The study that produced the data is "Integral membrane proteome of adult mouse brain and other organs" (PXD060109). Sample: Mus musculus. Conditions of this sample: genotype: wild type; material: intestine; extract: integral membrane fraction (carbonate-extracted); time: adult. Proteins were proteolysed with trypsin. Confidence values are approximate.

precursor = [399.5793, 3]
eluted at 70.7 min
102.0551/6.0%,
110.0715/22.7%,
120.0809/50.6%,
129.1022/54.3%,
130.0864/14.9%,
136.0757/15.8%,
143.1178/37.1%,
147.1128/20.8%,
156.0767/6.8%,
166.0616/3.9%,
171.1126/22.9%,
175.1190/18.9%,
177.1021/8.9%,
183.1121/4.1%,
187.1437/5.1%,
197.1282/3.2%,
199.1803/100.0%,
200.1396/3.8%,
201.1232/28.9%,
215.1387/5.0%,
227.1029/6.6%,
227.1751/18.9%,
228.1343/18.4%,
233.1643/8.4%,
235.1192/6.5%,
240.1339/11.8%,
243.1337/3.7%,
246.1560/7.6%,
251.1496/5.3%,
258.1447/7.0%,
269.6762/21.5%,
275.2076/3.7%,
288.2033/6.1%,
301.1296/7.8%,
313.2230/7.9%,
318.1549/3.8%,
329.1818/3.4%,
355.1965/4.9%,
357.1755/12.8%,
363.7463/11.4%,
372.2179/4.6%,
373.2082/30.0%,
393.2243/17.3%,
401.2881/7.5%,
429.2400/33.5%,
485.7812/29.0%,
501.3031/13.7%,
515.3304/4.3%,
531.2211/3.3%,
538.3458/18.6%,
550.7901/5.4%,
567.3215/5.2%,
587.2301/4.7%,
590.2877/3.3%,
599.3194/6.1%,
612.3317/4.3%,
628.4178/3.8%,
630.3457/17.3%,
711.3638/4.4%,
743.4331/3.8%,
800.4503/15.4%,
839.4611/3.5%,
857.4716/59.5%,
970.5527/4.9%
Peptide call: LILGGLEKPEK
Probability: 0.99
Chemical formula: C55H97N13O16
Calculated monoisotopic mass: 1195.7176 Da
Precursor error: -1.3 ppm
Matched intensity: 60%
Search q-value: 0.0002
Protein's organism: Mus musculus
Fragment matches: y1+ +K 147.1128 | y3+ +PE 373.2082 | y4+ +K 501.3031 | y5+ +E 630.3457 | y6+ +L 743.4331 | y6++ 372.2179 | y7+ +G 800.4503 | y8+ +G 857.4716 | y8++ 429.2400 | y9+ +L 970.5527 | y9++ 485.7812 | b2+ +LI 227.1751 | y1-H2O+ 129.1022 | y1-NH3+ 130.0864 | y2-H2O+ 258.1447 | y3-H2O+ 355.1965 | y5-H2O+ 612.3317 | y8-H2O+ 839.4611 | a2+ 199.1803 | LG-CO internal 143.1178 | LG internal 171.1126 | LE-CO internal 215.1387 | PE internal 227.1029 | LGG internal 228.1343 | LE internal 243.1337 | GGLE internal 357.1755 | imm. E 102.0551